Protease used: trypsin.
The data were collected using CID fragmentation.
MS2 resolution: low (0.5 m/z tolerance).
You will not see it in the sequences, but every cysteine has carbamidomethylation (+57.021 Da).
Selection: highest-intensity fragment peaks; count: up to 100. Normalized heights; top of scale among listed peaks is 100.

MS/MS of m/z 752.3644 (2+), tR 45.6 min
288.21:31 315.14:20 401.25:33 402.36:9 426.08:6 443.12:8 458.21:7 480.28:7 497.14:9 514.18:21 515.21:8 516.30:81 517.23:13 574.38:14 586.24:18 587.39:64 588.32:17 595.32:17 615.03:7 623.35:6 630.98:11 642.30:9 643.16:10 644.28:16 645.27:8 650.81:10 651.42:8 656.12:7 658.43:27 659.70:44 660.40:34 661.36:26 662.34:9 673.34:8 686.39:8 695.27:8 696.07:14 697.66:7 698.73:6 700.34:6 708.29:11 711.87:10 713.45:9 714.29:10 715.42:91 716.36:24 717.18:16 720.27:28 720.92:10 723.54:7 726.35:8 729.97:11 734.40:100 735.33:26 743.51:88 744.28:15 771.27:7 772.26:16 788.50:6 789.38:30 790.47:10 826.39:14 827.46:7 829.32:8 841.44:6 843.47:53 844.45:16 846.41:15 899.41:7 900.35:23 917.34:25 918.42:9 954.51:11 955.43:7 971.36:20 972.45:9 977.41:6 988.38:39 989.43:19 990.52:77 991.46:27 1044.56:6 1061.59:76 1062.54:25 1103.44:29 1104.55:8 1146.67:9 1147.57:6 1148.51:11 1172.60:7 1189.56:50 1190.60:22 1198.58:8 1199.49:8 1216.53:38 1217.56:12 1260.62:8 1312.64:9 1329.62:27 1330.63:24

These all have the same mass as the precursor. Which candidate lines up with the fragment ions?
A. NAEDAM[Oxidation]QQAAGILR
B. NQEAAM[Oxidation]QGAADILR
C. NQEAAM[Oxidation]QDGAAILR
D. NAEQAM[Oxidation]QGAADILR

NAEQAM[Oxidation]QGAADILR, option D. b and y ions matched: 11 for A, 21 for B, 15 for C and 24 for D.

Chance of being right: 0.99
Peak labels:
288.21 y2
315.14 b3
401.25 y3
402.36 y3 13C
426.08 b4-NH3
443.12 b4
497.14 b5-NH3
514.18 b5
515.21 b5 13C
516.30 y4
517.23 y4 13C
587.39 y5
588.32 y5 13C
595.32 y11^2+
644.28 b6-NH3
645.27 b6-NH3 13C
658.43 y6
659.70 y12^2+
686.39 y13-H2O^2+
715.42 y7
716.36 y7 13C
743.51 parent-H2O^2+
771.27 b7-H2O
772.26 b7-NH3
789.38 b7
790.47 b7 13C
829.32 b8-NH3
843.47 y8
844.45 y8 13C
846.41 b8
899.41 b9-H2O
900.35 b9-NH3
917.34 b9
918.42 b9 13C
971.36 b10-NH3
972.45 b10-NH3 13C
988.38 b10
989.43 b10 13C
990.52 y9
991.46 y9 13C
1044.56 y10-NH3
1061.59 y10
1062.54 y10 13C
1103.44 b11
1104.55 b11 13C
1172.60 y11-NH3
1189.56 y11
1190.60 y11 13C
1198.58 b12-H2O
1216.53 b12
1217.56 b12 13C
1312.64 b13-NH3
1329.62 b13
1330.63 b13 13C